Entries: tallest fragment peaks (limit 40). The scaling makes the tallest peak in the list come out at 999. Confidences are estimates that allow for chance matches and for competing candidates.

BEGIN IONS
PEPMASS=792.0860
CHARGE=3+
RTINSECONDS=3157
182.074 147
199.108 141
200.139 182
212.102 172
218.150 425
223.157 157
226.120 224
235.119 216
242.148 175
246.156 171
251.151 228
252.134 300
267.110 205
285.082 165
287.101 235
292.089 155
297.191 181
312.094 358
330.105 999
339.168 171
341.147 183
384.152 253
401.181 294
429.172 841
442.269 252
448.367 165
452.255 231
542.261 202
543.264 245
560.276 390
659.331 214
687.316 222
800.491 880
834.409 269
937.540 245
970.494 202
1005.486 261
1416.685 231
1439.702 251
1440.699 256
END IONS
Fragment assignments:
  218.15 y2 +AK
  800.49 y8
  937.54 y9 +H
  330.11 b3 +(carb)-DGN
  429.17 b4 +V
  542.26 b5 +L
  200.14 y2-H2O
  312.09 b3-H2O
  401.18 a4
Putative peptide: (carb)-DGNVLLHEM(ox)QIQHPTASLIAK (0.40); or other (0.60)

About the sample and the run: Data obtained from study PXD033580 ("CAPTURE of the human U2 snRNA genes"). The sample under study is from Homo sapiens. Sample conditions: strain: HEK293 stably expressing dCas9BAP and BirA; material: crosslinked chromatin; treatment: no guide (dCas9 alone); extract: streptavidin pull-down of biotinylated dCas9 (CAPTURE). Protein digestion was performed with trypsin. Instrument and fragmentation method: Q Exactive, HCD.